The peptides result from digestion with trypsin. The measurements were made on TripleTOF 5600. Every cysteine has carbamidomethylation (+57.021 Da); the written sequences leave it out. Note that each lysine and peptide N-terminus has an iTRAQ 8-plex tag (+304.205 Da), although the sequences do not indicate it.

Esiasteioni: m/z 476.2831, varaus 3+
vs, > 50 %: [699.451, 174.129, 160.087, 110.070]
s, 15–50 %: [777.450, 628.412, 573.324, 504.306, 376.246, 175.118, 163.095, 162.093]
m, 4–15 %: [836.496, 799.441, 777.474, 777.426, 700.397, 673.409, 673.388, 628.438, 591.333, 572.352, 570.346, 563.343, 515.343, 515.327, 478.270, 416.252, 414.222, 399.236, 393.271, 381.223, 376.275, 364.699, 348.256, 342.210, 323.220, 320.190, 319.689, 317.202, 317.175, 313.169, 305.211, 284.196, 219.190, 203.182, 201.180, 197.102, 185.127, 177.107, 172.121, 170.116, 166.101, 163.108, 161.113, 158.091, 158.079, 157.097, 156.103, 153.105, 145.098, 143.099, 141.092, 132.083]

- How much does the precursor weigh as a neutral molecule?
  By the relation M = (m/z − 1.00728) × 3, M is 1425.827 Da.

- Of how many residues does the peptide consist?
  Peptide length = 10 residues.

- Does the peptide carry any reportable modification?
  None to report.

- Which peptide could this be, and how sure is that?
  AQSHALVQLR
How sure: 99%

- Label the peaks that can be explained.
  110.070  Imm-H
158.091  y1-NH3
175.118  y1
284.196  internal-ALV
305.211  intact tag
348.256  a1
364.699  b4^2
376.246  b1
399.236  y3-NH3
416.252  y3
504.306  b2
515.327  y4
563.343  a3
573.324  b3-H2O
591.333  b3
628.412  y5
699.451  y6
799.441  b5
836.496  y7

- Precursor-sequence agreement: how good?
  theoretical_mz=476.2859; error=-5.9 ppm.